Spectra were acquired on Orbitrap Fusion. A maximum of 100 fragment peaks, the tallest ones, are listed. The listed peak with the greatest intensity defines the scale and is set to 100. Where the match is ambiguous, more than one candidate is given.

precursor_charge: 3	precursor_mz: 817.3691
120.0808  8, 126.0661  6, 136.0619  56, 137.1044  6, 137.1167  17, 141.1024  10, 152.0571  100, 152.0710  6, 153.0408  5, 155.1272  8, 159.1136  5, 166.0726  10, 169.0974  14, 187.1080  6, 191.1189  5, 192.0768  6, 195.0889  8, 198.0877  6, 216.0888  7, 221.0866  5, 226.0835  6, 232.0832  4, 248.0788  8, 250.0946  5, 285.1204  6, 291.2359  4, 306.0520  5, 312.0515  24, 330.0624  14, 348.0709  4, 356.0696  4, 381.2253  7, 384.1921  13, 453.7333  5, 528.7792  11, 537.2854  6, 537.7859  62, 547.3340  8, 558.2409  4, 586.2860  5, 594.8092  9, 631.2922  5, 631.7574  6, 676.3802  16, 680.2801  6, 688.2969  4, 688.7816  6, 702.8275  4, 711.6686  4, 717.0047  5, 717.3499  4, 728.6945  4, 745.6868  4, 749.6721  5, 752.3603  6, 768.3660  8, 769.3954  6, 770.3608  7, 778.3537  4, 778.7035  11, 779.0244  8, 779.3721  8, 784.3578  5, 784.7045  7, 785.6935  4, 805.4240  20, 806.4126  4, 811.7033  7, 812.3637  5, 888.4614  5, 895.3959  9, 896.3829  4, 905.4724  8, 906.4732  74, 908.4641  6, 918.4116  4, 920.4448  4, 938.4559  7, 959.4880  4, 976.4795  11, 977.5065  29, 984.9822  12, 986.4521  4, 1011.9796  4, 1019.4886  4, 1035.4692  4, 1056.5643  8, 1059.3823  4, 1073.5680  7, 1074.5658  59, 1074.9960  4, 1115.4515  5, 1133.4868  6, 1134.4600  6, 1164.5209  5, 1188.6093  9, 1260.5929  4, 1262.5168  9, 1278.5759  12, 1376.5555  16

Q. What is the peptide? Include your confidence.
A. VSQS(ph)PSK(+8)DSEENPATEER(+10)PEK(+8)
ID confidence: highly likely
Lower-ranked matches: none close

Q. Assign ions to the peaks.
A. y1 155.1272, y3 381.2253, y3^2+ 191.1189, y4 547.3340, y5 676.3802, y6 805.4240, y7 906.4732, y7^2+ 453.7333, y8 977.5065, y9 1074.5658, y9^2+ 537.7859, y10 1188.6093, y10^2+ 594.8092, y17^2+ 984.9822, b2 187.1080, b10 1133.4868, b11 1262.5168, b11^2+ 631.7574, b12 1376.5555, b12^2+ 688.7816, y1-H2O 137.1167, y7-H2O 888.4614, y8-H2O 959.4880, y9-H2O 1056.5643, y9-H2O^2+ 528.7792, y10-NH3^2+ 586.2860, y17-NH3^2+ 976.4795, y18-H3PO4^2+ 1019.4886, b2-H2O 169.0974, b4-H3PO4 384.1921, b7-H2O 784.3578, b10-H2O 1115.4515, b10-H2O^2+ 558.2409, b11-H3PO4 1164.5209, b12-H3PO4 1278.5759, b12-NH3^2+ 680.2801, b18-H3PO4^2+ 986.4521, a2 159.1136, parent-H3PO4^3+ 784.7045, parent-NH3^3+ 811.7033

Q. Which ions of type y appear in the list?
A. y1, y3, y4, y5, y6, y7, y8, y9, y10 and y17.

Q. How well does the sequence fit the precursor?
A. Error in ppm: -0.1 (calculated m/z 817.3692).